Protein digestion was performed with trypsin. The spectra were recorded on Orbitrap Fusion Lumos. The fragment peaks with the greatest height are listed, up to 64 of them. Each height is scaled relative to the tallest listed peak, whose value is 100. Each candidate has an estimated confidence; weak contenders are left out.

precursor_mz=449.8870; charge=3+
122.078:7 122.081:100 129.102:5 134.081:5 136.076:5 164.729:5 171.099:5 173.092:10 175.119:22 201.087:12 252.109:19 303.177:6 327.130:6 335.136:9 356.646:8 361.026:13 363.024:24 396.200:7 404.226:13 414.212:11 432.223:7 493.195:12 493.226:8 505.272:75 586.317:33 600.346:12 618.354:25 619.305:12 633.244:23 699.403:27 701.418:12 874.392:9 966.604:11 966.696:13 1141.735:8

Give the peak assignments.
175.119 is y1, 303.177 is y2, 404.226 is y3, 505.272 is y4, 618.354 is y5, 252.109 is b3, 633.244 is b6, 600.346 is y5-H2O, 356.646 is b7-H2O 2+, 136.076 is imm. Y

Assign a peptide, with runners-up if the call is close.
GGHMYSPLTTQR (99%)

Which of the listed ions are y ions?
y1, y2, y3, y4 and y5.